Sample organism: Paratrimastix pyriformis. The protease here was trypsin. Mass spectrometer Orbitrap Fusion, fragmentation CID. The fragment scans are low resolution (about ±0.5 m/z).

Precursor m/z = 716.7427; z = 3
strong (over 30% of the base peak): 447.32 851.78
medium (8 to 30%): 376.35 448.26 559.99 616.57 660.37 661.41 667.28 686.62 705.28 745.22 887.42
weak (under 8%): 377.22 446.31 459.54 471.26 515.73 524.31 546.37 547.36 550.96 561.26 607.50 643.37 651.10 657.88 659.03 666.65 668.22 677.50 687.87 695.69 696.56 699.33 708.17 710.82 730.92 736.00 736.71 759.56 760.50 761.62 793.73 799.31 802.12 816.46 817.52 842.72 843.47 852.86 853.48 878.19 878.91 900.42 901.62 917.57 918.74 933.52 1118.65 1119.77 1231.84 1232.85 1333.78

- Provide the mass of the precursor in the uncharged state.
  The neutral mass is 2147.206 Da, from (m/z − 1.00728) × 3.

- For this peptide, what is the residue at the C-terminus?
  Lysine [K].

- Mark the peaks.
  376.35 [y1]; 377.22 [y1 13C]; 447.32 [y2]; 448.26 [y2 13C]; 546.37 [y3]; 547.36 [y3 13C]; 559.99 [b9++]; 616.57 [b10++]; 660.37 [b4 or y4]; 667.28 [b11++]; 686.62 [b12-H2O++]; 745.22 [y13++ or b13++]; 759.56 [y5]; 760.50 [y5 13C]; 802.12 [b14++]; 816.46 [y6]; 817.52 [y6 13C]; 851.78 [b15++]; 887.42 [b16++]; 917.57 [y7]; 918.74 [y7 13C]; 1118.65 [b9]; 1119.77 [b9 13C]

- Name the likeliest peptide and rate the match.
  [+229.1629]-SLMVTGDNALTGVNVAK[+229.1629]
Estimated confidence: secure, 99%

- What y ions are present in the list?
  y1, y2, y3, y5, y6 and y7.

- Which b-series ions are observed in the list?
  b9, b10, b11, b14, b15 and b16.